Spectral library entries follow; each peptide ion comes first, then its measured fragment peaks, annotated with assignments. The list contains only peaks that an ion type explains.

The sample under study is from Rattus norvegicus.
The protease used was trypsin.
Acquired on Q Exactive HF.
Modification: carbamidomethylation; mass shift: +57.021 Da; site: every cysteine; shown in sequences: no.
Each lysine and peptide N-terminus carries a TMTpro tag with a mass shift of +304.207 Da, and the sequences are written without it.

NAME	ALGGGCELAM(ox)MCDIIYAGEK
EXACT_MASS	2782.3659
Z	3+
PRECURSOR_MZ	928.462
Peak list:
136.076   7 <imm(Y)>
219.080   6 <int(AM(ox))>
276.065   8 <int(CD)>
279.083   4 <int(M(ox)M)>
292.078   3 <int(MC)>
305.214   6 <tag ion>
348.256   8 <a1+>
350.120   3 <int(AM(ox)M)>
376.251   9 <b1+>
389.149   5 <int(CDI)>
407.105   16 <int(MCD)>
439.113   2 <int(M(ox)MC)>
451.320   28 <y1+>
489.336   12 <b2+>
546.357   6 <b3+>
554.140   17 <int(M(ox)MCD)>
580.362   11 <y2+>
603.379   7 <b4+>
637.384   64 <y3+>
660.400   15 <b5+>
708.421   44 <y4+>
792.436   3 <a6+>
820.431   18 <b6+>
871.484   58 <y5+>
921.477   6 <a7+>
949.473   82 <b7+>
984.569   27 <y6+>
1034.563   7 <a8+>
1044.547   5 <b8-H2O+>
1062.557   87 <b8+>
1097.654   4 <y7+>
1105.603   2 <a9+>
1115.583   8 <b9-H2O+>
1133.594   100 <b9+>
1212.679   4 <y8+>
1216.633   8 <b10-CH4SO+>
1262.617   3 <b10-H2O+>
1280.630   51 <b10+>
1347.676   3 <b11-CH4SO+>
1372.713   4 <y9+>
1411.672   10 <b11+>
1622.728   20 <b13-CH4SO+>
1686.729   4 <b13+>
1735.810   3 <b14-CH4SO+>
END
Match confidence: 98%

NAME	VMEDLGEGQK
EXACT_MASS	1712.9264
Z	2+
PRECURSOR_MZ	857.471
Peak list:
305.214   13 <tag ion>
376.288   9 <a1+>
404.283   24 <b1+>
451.320   15 <y1+>
535.323   8 <b2+>
579.378   4 <y2+>
636.401   19 <y3+>
664.366   8 <b3+>
747.431   1 <y4-H2O+>
765.442   5 <y4+>
779.391   32 <b4+>
822.464   20 <y5+>
848.465   4 <parent-H2O++>
864.482   2 <a5+>
892.476   12 <b5+>
935.548   19 <y6+>
949.498   8 <b6+>
1050.573   9 <y7+>
1078.542   16 <b7+>
1135.562   5 <b8+>
1179.618   6 <y8+>
1235.628   2 <a9+>
1263.620   10 <b9+>
1310.658   16 <y9+>
1713.931   100 <parent+>
END
Match confidence: 99%